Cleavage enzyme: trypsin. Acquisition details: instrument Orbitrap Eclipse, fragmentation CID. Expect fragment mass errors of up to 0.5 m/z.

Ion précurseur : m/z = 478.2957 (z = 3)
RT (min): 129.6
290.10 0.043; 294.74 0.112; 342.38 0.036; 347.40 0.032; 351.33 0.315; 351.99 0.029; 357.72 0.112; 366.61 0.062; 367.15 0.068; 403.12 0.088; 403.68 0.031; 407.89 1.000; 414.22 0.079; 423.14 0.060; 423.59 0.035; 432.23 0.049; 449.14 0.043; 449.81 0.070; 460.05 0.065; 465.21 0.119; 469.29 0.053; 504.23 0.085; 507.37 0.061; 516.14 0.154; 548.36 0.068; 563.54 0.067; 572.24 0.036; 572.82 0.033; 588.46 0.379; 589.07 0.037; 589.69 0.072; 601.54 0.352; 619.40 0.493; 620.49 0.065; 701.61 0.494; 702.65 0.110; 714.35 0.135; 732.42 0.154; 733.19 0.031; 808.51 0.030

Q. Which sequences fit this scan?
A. {"[+304.2071]-LVALLDTLDR": "very high, 99%"}

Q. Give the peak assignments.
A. 407.89 b5 2+; 701.61 b4; 619.40 y5; 588.46 b3; 351.33 b4 2+; 732.42 y6; 516.14 b7 2+; 714.35 y6-H2O; 465.21 b6 2+; 357.72 y6-H2O 2+; 294.74 b3 2+; 702.65 b4 isotope; 403.12 y3; 504.23 y4; 620.49 y5 isotope; 290.10 y2

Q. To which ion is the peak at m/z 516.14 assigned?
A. Assignment for m/z 516.14: b7 2+, i.e. the first 7 residues (LVALLDT), charge 2+.

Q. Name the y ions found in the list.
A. y2, y3, y4, y5 and y6.